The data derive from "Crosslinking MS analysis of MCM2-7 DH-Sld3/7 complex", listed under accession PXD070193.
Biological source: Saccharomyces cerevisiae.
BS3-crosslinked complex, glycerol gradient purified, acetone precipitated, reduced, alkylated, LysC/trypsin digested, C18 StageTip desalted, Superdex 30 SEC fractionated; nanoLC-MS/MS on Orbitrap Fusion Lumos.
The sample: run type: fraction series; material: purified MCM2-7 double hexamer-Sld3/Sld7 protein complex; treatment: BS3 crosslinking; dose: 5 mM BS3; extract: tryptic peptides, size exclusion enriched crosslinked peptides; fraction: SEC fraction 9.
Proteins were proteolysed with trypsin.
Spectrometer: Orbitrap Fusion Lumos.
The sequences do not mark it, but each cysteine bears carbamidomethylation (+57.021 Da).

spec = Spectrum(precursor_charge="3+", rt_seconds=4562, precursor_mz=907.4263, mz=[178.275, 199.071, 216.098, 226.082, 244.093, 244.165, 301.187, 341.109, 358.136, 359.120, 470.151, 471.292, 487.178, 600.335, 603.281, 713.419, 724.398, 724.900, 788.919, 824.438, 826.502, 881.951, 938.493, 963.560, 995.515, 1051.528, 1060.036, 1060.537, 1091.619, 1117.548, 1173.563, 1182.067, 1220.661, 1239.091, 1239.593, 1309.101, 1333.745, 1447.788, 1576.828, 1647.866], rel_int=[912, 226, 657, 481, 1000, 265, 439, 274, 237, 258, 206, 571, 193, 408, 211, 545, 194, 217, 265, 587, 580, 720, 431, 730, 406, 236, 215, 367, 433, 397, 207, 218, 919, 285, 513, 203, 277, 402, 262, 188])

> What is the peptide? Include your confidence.
* NENEDENLDAENIEQHLLEK[Acetyl]GPK (0.90)

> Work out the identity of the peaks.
{"244.165": "y2 +PK", "301.187": "y3 +G", "471.292": "y4 +K[Acetyl]", "600.335": "y5 +E", "713.419": "y6 +L", "826.502": "y7 +L", "963.560": "y8 +H", "1091.619": "y9 +Q", "1220.661": "y10 +E", "1333.745": "y11 +I", "1447.788": "y12 +N", "724.398": "y12++", "1576.828": "y13 +E", "788.919": "y13++", "1647.866": "y14 +A", "824.438": "y14++", "881.951": "y15++ +D", "938.493": "y16++ +L", "995.515": "y17++ +N", "1060.036": "y18++ +E", "1117.548": "y19++ +D", "1182.067": "y20++ +E", "1239.091": "y21++ +N", "244.093": "b2 +NE", "358.136": "b3 +N", "487.178": "b4 +E", "1051.528": "y18-NH3++", "1173.563": "y20-NH3++", "226.082": "b2-H2O", "341.109": "b3-NH3", "470.151": "b4-NH3", "216.098": "a2", "359.120": "internal-NED", "724.900": "y12++ iso1", "1060.537": "y18++ iso1", "1239.593": "y21++ iso1"}

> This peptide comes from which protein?
DNA replication licensing factor MCM7 (MCM7, P38132), residues 40 to 62.

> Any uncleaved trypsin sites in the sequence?
No.